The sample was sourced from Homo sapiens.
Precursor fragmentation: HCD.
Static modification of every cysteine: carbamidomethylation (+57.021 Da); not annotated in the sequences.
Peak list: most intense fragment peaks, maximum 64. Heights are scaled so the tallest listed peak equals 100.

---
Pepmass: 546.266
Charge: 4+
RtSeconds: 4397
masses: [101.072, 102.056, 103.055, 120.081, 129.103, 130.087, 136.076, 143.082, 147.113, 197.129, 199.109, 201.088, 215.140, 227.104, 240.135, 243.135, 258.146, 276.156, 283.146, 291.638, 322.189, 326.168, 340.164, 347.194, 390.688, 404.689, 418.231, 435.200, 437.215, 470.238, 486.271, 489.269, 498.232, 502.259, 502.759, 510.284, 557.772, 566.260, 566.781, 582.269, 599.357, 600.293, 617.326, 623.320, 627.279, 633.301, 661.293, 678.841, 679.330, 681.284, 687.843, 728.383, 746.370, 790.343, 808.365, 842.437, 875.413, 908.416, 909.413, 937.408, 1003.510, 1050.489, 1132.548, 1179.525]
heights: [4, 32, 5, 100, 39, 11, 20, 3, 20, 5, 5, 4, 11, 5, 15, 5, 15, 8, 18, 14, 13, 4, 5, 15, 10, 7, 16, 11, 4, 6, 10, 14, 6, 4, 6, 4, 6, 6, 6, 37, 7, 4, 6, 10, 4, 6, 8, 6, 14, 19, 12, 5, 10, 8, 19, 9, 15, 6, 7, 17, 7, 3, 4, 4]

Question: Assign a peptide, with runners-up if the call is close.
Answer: FYRDPEEIEKEEQAAAEK (99%)

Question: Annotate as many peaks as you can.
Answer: Q immonium (101.07), E immonium (102.06), F immonium (120.08), y1-H2O (129.10), y1-NH3 (130.09), Y immonium (136.08), int. AA (143.08), y1 (147.11), int. PE-CO (199.11), int. AE (201.09), int. EI-CO (215.14), int. PE (227.10), int. EI (243.14), y2-H2O (258.15), y2 (276.16), a2 (283.15), b4(2+) (291.64), b5(2+) (340.16), y3 (347.19), b6(2+) (404.69), y4 (418.23), int. YRD (435.20), y5 (489.27), int. RDPE (498.23), y9(2+) (502.26), y10-H2O(2+) (557.77), y10(2+) (566.78), b4 (582.27), y6 (617.33), y11(2+) (623.32), y12-H2O(2+) (678.84), y12(2+) (687.84), y7 (746.37), b6 (808.37), y8 (875.41), a7 (909.41), b7 (937.41), y9 (1003.51), b8 (1050.49), y10 (1132.55), b9 (1179.53)